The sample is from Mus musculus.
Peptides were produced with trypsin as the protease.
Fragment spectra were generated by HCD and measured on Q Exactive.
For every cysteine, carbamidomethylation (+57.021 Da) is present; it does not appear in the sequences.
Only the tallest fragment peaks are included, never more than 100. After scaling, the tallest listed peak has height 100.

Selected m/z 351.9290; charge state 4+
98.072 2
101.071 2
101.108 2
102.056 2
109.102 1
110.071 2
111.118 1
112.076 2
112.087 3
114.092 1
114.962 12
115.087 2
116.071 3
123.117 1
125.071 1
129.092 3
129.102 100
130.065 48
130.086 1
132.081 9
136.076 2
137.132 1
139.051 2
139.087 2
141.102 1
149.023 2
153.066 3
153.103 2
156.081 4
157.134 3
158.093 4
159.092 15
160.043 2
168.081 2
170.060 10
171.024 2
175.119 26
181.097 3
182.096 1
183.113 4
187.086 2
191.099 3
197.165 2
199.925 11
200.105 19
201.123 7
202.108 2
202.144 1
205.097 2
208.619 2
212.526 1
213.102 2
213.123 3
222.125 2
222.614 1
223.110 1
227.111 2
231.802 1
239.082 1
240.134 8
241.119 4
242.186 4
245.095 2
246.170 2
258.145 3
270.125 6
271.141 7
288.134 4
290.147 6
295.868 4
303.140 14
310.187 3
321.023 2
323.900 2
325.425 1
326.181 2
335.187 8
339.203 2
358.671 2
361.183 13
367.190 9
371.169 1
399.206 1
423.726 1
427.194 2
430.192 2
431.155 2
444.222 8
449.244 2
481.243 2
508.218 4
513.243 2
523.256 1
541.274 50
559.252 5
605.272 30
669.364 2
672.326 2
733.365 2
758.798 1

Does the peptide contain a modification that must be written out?
Yes, list oxidation on M8.

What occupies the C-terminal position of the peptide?
Residue: arginine (R).

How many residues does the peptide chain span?
11 residues long.

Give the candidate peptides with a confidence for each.
1. KEWDLKPM(ox)ADR (near certain)

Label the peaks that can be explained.
y5-CH4SO = 541.274 | y5 = 605.272 | y1 = 175.119 | imm(W) = 159.092 | y5++ = 303.140 | y3 = 361.183 | y6++ = 367.190 | b3 = 444.222 | b2-H2O = 240.134 | y6-CH4SO++ = 335.187 | y5-CH4SO++ = 271.141 | y2 = 290.147 | b4 = 559.252 | y4 = 508.218 | y1-NH3 = 158.093 | b2-NH3 = 241.119 | imm(R-NH3) = 112.087 | y3++ = 181.097 | b2 = 258.145 | y8++ = 481.243 | y6-CH4SO = 669.364 | a1 = 101.108 | imm(E) = 102.056 | b3-NH3 = 427.194 | EWD internal = 431.155 | b7++ = 449.244 | y6-NH3++ = 358.671 | b5 = 672.326 | y6 = 733.365 | y7++ = 423.726 | b3++ = 222.614